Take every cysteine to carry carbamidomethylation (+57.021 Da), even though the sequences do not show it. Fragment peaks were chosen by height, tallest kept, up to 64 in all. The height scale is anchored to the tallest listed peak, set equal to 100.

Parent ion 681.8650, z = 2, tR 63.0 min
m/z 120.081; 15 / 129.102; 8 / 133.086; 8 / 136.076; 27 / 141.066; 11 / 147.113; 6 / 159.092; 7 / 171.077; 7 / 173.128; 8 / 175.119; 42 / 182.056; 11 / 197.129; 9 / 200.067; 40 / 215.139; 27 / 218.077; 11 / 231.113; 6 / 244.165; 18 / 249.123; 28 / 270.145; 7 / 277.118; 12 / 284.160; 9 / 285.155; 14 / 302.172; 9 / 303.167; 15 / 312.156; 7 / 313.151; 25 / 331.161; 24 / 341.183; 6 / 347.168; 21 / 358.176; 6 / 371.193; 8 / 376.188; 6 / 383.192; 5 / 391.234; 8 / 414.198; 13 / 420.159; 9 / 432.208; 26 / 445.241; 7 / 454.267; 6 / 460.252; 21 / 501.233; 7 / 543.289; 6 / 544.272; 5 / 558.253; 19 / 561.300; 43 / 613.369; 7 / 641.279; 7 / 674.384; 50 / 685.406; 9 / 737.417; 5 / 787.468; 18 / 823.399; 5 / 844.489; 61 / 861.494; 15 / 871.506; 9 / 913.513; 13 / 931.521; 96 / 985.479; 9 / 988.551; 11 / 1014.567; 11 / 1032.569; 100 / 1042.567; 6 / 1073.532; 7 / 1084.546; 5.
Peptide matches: {"[+43.0058]-SSLTSGLLTIGDR": "firm"}
Theoretical neutral mass: 1361.7151 Da
Mass error: +0.3 ppm
From protein: ATP-citrate synthase (ACLY, P53396)
Residues: 922-934
Organism: Homo sapiens
Precursor neutral mass: 1361.715 Da
Explained peaks:
* 175.119 = y1
* 347.168 = y3
* 460.252 = y4
* 561.300 = y5
* 674.384 = y6
* 787.468 = y7
* 844.489 = y8
* 931.521 = y9
* 1032.569 = y10
* 218.077 = b2
* 331.161 = b3
* 432.208 = b4
* 543.289 = y5-H2O
* 544.272 = y5-NH3
* 913.513 = y9-H2O
* 1014.567 = y10-H2O
* 200.067 = b2-H2O
* 313.151 = b3-H2O
* 414.198 = b4-H2O
* 501.233 = b5-H2O
* 558.253 = b6-H2O
* 303.167 = a3
* 197.129 = internal-LT-H2O
* 215.139 = internal-LT
* 284.160 = internal-SLT-H2O
* 302.172 = internal-SLT

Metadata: Source organism: Homo sapiens. Conditions of this sample: clinical group: histologically normal; time: adult; material: monocytes; extract: basic reversed-phase peptide fractionation; method: basic reversed-phase fractionation, LTQ Orbitrap Elite; fraction: 21. Fragmentation type: HCD.